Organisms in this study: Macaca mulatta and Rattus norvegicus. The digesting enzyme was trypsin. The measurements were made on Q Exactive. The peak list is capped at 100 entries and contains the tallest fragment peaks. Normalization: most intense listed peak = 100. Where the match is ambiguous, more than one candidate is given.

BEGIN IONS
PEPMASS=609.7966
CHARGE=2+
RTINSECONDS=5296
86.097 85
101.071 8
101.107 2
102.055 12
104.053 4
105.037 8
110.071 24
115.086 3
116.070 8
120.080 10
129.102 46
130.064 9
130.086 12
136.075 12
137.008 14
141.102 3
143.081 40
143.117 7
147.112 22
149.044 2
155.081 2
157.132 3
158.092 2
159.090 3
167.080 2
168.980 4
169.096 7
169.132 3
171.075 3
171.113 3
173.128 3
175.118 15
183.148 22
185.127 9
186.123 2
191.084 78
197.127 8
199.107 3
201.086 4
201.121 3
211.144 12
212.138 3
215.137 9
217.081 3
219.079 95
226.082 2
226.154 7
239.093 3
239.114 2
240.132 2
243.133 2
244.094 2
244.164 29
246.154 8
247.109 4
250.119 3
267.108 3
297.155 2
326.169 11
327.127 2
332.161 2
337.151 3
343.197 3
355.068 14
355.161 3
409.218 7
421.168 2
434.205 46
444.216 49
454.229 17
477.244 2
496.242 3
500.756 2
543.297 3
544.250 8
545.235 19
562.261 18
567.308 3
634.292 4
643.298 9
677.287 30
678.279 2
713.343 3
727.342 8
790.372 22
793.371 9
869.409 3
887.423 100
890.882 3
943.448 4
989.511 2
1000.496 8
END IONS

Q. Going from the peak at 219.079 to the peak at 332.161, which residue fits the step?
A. They sit 113.082 apart, and that matches leucine or isoleucine (L/I) (residue mass 113.084).

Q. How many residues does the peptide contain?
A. 11 residues in total.

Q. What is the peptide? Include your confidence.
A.
1. SMLPLDQPSCK (0.99)

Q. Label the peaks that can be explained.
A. Imm-L/I 86.097; Imm-Q 101.071; Imm-K 101.107; Imm-M 104.053; y1-H2O 129.102; y1-NH3 130.086; y1 147.112; int(LP-CO) 183.148; a2 191.084; int(LP) 211.144; b2 219.079; y2 250.119; int(PLD) 326.169; b3 332.161; y3 337.151; y4 434.205; y8++ 444.216; int(PLDQ) 454.229; y9++ 500.756; y5-H2O 544.250; y5-NH3 545.235; y5 562.261; y6 677.287; y7 790.372; y8-H2O 869.409; y8 887.423; y9 1000.496

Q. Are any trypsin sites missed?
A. None present.